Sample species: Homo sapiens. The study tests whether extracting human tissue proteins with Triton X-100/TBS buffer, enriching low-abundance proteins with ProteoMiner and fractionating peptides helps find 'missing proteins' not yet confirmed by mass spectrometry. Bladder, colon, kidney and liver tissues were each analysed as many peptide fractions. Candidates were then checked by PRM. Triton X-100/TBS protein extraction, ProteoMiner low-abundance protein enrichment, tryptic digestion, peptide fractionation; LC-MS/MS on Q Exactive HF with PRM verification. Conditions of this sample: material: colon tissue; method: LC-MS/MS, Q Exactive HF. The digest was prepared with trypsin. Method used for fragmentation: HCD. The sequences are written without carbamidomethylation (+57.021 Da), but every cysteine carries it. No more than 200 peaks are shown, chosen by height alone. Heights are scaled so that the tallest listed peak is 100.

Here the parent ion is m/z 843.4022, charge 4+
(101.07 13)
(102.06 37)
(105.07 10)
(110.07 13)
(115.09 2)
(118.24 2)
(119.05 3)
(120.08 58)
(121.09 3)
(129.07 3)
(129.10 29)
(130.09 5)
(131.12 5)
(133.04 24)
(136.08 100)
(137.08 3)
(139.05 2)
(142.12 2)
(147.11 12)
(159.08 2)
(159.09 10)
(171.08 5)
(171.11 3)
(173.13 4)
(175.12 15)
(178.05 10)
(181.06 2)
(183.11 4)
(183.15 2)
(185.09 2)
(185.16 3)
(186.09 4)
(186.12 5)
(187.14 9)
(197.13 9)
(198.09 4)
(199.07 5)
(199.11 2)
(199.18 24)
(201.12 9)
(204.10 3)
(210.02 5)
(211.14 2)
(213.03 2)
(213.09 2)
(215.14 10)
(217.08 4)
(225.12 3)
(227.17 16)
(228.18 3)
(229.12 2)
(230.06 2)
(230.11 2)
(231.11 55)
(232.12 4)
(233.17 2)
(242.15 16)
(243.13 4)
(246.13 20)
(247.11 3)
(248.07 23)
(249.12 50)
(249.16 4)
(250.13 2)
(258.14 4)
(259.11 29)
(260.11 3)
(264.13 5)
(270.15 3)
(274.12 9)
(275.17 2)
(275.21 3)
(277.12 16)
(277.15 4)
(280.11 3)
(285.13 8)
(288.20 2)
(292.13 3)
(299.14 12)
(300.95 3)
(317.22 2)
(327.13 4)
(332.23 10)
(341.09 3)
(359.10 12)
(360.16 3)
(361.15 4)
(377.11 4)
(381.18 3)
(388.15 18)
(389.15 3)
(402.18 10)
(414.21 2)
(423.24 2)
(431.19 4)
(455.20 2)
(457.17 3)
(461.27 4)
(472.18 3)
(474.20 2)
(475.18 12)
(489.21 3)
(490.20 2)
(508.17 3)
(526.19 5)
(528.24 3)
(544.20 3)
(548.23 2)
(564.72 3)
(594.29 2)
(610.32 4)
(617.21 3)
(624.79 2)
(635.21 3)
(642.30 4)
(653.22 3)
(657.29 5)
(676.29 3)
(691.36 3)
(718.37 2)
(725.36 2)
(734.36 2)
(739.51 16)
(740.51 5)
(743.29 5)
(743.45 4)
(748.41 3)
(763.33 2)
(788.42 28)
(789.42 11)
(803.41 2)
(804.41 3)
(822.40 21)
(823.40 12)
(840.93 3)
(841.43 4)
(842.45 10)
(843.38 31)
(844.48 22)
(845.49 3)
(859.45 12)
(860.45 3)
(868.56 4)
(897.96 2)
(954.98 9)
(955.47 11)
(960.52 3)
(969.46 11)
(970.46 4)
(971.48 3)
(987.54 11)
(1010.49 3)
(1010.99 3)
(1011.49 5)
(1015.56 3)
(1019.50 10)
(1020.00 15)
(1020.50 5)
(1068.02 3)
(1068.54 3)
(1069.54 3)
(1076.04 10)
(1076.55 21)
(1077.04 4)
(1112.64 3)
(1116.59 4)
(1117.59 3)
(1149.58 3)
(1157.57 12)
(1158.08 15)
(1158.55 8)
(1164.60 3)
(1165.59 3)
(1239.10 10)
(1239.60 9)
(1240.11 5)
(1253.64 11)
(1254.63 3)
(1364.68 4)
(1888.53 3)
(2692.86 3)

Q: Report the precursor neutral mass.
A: 3369.580 Da, found by subtracting 1.00728 from the m/z and multiplying the difference by 4.

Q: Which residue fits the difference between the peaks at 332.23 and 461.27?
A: Subtraction gives 129.04, which matches the residue mass of glutamate (E) (129.04).

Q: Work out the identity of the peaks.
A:
y1 +K: 147.11
y2 +K: 275.21
y3 +G: 332.23
y4 +E: 461.27
y6 +TE: 691.36
y7 +P: 788.42
y8 +A: 859.45
y9 +K: 987.54
y10 +E: 1116.59
y11 +H: 1253.64
y14++ +WLQ: 840.93
y15++ +N: 897.96
y16++ +N: 954.98
y17++ +E: 1019.50
y18++ +L: 1076.04
y19++ +Y: 1157.57
y20++ +Y: 1239.10
b2 +EF: 277.12
b5 +ESC: 653.22
y1-H2O: 129.10
y1-NH3: 130.09
y8-H2O: 841.43
y12-NH3: 1364.68
y17-H2O++: 1010.49
b2-H2O: 259.11
b3-H2O: 388.15
b4-H2O: 475.18
b5-H2O: 635.21
a1: 102.06
a2: 249.12
int PT-CO: 171.11
int GK: 186.12
int ES-H2O: 199.07
int PT: 199.11
int LE-CO: 215.14
int ES: 217.08
int LE-H2O: 225.12
int SC-H2O: 230.06
int IQ: 242.15
int LE: 243.13
int CI-CO: 246.13
int SC: 248.07
int YL-CO: 249.16
int EK: 258.14
int QY-CO: 264.13
int CI: 274.12
int YL: 277.15
int QY: 292.13
int YY-CO: 299.14
int YY: 327.13
int ESC-H2O: 359.10
int SCI: 361.15
int ESC: 377.11
int CIQ: 402.18
int NWL: 414.21
int SCIQ: 489.21
int ESCI: 490.20
int PTEEGK: 642.30
Imm-Q: 101.07
Imm-H: 110.07
Imm-F: 120.08
Imm-C(cam): 133.04
Imm-Y: 136.08
Imm-W: 159.09
Imm-F iso1: 121.09
Imm-Y iso1: 137.08
a2 iso1: 250.13
b2-H2O iso1: 260.11
b3-H2O iso1: 389.15
y7 iso1: 789.42
y16++ iso1: 955.47
y17-H2O++ iso1: 1010.99
y17-H2O++ iso2: 1011.49
y17++ iso1: 1020.00
y17++ iso2: 1020.50
y18++ iso1: 1076.55
y18++ iso2: 1077.04
y10 iso1: 1117.59
y20++ iso1: 1239.60
y20++ iso2: 1240.11

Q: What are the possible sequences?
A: EFESCIQYYLENNWLQHEKAPTEEGKK (confidence 99%)

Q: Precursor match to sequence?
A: Calc. m/z 843.3976, error +5.5 ppm.

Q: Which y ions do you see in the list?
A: y1, y2, y3, y4, y6, y7, y8, y9, y10, y11, y14, y15, y16, y17, y18, y19 and y20.

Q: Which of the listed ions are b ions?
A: b2 and b5.

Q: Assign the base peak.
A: The signal at m/z 136.08 is annotated Imm-Y: the immonium ion of tyrosine.